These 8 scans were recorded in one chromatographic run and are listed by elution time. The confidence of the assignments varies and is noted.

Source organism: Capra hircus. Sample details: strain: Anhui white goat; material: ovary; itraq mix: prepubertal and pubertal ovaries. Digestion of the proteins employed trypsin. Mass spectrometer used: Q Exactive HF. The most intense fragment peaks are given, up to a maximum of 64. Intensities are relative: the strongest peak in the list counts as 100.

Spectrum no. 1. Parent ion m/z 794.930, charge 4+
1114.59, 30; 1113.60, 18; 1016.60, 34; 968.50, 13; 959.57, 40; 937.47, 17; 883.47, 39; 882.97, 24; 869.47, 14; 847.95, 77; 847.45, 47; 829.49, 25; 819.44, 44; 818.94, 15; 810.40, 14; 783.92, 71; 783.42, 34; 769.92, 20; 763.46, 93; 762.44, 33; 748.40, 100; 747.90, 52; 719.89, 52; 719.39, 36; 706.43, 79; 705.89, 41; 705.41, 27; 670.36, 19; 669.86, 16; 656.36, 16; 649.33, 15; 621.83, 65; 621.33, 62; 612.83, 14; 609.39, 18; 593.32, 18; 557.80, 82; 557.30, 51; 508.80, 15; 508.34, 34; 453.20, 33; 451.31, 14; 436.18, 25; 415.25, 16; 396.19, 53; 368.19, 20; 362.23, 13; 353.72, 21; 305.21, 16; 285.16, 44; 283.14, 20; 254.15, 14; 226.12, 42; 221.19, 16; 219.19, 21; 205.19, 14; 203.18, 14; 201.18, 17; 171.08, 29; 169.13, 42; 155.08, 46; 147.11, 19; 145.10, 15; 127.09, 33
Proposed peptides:
1. [iTRAQ8plex]-TGSQRDGK[iTRAQ8plex]DGAVTAGTQPSASAPRPR | doubtful
2. [iTRAQ8plex]-SNYSIMLEPPDVK[iTRAQ8plex]HAM[Oxidation]DVAK[iTRAQ8plex] picked at isotope +3 | doubtful
More than one sequence is compatible with the scan.
Marked peaks (top candidate):
* 612.83 = y12^2+
* 748.40 = y15^2+
* 783.92 = y16^2+
* 1114.59 = y20^2+

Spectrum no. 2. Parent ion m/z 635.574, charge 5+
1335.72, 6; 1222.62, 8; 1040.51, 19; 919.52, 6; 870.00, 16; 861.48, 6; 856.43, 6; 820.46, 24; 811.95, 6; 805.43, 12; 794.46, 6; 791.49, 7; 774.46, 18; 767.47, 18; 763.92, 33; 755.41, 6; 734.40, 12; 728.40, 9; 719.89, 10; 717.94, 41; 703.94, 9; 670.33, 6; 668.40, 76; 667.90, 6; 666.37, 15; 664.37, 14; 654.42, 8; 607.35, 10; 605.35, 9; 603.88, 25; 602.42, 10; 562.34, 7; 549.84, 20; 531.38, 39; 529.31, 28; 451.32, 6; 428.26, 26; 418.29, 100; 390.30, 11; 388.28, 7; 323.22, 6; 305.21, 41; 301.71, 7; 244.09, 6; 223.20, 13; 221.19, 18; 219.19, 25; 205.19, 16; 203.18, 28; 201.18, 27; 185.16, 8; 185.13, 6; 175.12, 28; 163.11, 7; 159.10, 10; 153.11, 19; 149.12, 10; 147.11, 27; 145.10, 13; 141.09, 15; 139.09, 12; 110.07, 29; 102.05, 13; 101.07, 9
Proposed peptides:
1. [iTRAQ8plex]-IIAGDK[iTRAQ8plex]EVVIAQNDK[iTRAQ8plex]HTGPVR picked at isotope +1 | confident
Marked peaks:
* 101.07 = Imm-Q
* 102.05 = Imm-E
* 110.07 = Imm-H
* 175.12 = y1
* 185.13 = int IA
* 244.09 = int AGD
* 390.30 = a1
* 418.29 = b1
* 428.26 = y4
* 529.31 = y5
* 531.38 = b2
* 549.84 = y7^2+
* 562.34 = int K[iTRAQ8plex]E
* 602.42 = b3
* 603.88 = b6^2+
* 605.35 = int GDK[iTRAQ8plex]
* 607.35 = y8^2+
* 664.37 = y9^2+
* 666.37 = y6
* 668.40 = b7^2+
* 717.94 = b8^2+
* 719.89 = y10-17^2+
* 728.40 = y10^2+
* 734.40 = int GDK[iTRAQ8plex]E
* 755.41 = y11-17^2+
* 763.92 = y11^2+
* 767.47 = b9^2+
* 774.46 = b5
* 811.95 = y12-17^2+
* 820.46 = y12^2+
* 861.48 = y13-17^2+
* 870.00 = y13^2+
* 919.52 = y14^2+

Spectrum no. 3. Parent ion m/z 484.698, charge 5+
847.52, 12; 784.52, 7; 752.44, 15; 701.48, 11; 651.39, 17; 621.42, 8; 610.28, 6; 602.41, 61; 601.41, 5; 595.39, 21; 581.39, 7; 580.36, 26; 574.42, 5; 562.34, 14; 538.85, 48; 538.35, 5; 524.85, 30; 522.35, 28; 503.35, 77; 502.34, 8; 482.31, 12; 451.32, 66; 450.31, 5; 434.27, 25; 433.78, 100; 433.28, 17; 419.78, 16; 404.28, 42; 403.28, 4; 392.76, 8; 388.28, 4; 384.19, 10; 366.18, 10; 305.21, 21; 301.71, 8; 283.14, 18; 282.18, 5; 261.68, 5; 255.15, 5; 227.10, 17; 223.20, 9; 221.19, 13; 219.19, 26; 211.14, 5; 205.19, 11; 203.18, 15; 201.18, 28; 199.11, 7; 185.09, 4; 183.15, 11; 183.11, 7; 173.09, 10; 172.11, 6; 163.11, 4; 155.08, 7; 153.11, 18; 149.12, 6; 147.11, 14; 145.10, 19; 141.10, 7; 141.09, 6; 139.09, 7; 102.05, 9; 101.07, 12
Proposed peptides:
1. [iTRAQ8plex]-EK[iTRAQ8plex]PLLPGQTPEVAK[iTRAQ8plex] | confident
Marked peaks:
* 101.07 = Imm-Q
* 102.05 = Imm-E
* 261.68 = y2^2+
* 283.14 = int PGQ
* 305.21 = cleaved tag
* 433.78 = b2^2+
* 451.32 = y1
* 482.31 = b3^2+
* 522.35 = y2
* 538.85 = b4^2+
* 595.39 = b5^2+
* 610.28 = int PGQTPE
* 621.42 = y3
* 847.52 = y5

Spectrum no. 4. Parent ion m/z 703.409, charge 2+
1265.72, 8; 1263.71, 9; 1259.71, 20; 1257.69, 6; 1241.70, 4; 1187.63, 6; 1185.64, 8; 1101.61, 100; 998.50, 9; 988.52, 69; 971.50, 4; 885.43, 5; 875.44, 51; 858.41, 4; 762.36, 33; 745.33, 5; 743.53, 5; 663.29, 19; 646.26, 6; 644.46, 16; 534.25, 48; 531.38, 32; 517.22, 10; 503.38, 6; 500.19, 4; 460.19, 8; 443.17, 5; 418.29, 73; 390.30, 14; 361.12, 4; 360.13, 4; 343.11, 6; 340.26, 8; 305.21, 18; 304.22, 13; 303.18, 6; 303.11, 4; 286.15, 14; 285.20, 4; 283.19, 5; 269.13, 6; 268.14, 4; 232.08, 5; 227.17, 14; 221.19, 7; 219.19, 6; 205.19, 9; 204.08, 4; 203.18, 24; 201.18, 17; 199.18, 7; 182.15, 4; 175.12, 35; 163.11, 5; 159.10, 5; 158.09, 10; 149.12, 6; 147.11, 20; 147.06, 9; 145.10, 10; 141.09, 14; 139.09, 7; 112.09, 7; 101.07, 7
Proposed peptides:
1. [iTRAQ8plex]-LIIVEGC[Propionamide]QR | tentative
2. [iTRAQ8plex]-LLIVEGC[Propionamide]QR | doubtful
Mass alone cannot separate the I and L versions.
Marked peaks (top candidate):
* 101.07 = Imm-Q
* 112.09 = Imm-R-17
* 158.09 = y1-17
* 175.12 = y1
* 199.18 = int II-28
* 204.08 = int GC[Propionamide]-28
* 227.17 = int II
* 232.08 = int GC[Propionamide]
* 286.15 = y2-17
* 303.11 = int C[Propionamide]Q
* 303.18 = y2
* 343.11 = int EGC[Propionamide]-18
* 360.13 = int GC[Propionamide]Q
* 361.12 = int EGC[Propionamide]
* 390.30 = a1
* 418.29 = b1
* 460.19 = y3-17
* 503.38 = a2
* 517.22 = y4-17
* 531.38 = b2
* 534.25 = y4
* 644.46 = b3
* 646.26 = y5-17
* 663.29 = y5
* 743.53 = b4
* 745.33 = y6-17
* 762.36 = y6
* 858.41 = y7-17
* 875.44 = y7
* 971.50 = y8-17
* 988.52 = y8

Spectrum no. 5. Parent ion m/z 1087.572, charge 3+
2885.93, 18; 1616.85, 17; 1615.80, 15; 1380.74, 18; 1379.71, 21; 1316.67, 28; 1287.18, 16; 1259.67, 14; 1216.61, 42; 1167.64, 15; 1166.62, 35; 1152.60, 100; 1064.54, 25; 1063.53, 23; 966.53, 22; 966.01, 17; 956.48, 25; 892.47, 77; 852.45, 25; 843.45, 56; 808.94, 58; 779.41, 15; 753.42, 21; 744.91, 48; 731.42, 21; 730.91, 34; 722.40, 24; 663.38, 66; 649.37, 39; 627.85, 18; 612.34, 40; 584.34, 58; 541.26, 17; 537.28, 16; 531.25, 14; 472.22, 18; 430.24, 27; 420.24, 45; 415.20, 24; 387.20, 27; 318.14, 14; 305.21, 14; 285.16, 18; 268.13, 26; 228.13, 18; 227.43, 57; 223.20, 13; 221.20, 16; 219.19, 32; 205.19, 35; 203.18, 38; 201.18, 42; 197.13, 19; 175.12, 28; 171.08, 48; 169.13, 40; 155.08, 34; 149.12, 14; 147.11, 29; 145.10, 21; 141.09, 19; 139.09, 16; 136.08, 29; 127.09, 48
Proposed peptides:
1. [iTRAQ8plex]-DK[iTRAQ8plex]LSDSAYQSINIPVTQDM[Oxidation]VPSAR picked at isotope +1 | leaning
2. [iTRAQ8plex]-DK[iTRAQ8plex]LSDSAYQSINIP[Oxidation]VTQDMVPSAR picked at isotope +1 | doubtful
Positional isomers that this scan does not fully resolve.
Marked peaks (top candidate):
* 136.08 = Imm-Y
* 175.12 = y1
* 305.21 = cleaved tag
* 420.24 = b1
* 430.24 = y4
* 541.26 = int PVTQD
* 584.34 = b5^2+
* 612.34 = y6-64
* 627.85 = b6^2+
* 663.38 = b7^2+
* 744.91 = b8^2+
* 808.94 = b9^2+
* 843.45 = b10-18^2+
* 852.45 = b10^2+
* 966.01 = b12^2+
* 1152.60 = y11-64
* 1216.61 = y11
* 1379.71 = y13-64
* 1616.85 = b9

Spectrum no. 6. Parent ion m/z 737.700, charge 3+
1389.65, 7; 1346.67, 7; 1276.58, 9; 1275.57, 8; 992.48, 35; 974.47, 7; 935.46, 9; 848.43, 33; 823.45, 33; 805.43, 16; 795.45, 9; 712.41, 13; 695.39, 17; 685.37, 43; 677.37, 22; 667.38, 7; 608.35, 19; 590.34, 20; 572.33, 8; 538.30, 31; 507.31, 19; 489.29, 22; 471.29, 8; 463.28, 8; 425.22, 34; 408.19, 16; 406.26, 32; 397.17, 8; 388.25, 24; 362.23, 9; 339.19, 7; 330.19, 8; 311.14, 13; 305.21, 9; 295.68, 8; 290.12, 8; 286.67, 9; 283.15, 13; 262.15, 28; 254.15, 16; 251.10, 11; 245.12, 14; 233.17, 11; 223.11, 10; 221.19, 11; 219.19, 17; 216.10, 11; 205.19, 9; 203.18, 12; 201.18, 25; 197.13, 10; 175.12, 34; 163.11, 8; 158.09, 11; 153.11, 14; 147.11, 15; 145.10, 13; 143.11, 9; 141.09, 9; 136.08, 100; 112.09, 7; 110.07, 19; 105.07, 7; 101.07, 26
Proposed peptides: no confident match

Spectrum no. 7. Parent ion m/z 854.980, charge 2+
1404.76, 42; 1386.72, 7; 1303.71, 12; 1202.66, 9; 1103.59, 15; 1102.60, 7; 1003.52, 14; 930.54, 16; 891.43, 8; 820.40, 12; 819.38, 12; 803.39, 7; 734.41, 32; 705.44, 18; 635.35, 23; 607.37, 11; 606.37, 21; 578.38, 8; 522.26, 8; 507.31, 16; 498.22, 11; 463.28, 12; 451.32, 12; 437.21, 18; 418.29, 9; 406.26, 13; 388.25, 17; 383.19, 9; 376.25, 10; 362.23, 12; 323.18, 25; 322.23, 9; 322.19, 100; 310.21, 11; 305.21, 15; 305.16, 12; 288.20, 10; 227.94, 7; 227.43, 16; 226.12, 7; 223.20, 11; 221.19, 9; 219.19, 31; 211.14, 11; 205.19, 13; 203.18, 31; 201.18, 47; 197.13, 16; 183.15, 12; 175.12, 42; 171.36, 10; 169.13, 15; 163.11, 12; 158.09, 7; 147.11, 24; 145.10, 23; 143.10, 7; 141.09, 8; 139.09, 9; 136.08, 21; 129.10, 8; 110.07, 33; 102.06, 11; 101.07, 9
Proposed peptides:
1. [iTRAQ8plex]-TTVVLAPLGDDFR picked at isotope +1 | confident
Marked peaks:
* 158.09 = y1-17
* 175.12 = y1
* 305.16 = y2-17
* 305.21 = cleaved tag
* 322.19 = y2
* 383.19 = int PLGD
* 406.26 = b1
* 437.21 = y3
* 498.22 = int PLGDD
* 507.31 = b2
* 578.38 = a3
* 606.37 = b3
* 705.44 = b4
* 819.38 = y7
* 1003.52 = y9
* 1102.60 = y10

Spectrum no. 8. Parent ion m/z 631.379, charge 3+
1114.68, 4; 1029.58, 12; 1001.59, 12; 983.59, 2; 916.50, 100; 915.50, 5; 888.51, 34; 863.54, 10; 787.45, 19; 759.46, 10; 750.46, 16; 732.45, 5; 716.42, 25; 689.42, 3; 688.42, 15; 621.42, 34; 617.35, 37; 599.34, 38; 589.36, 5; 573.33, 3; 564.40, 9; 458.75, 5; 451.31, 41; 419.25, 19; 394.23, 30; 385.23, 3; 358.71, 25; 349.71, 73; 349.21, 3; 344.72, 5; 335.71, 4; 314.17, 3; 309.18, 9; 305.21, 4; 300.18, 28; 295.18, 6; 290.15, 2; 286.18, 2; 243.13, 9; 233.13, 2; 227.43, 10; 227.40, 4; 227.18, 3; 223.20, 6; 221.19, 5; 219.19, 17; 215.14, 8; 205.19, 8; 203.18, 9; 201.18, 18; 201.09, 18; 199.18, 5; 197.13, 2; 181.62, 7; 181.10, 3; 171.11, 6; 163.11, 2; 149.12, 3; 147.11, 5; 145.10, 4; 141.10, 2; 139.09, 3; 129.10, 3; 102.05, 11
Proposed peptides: unassigned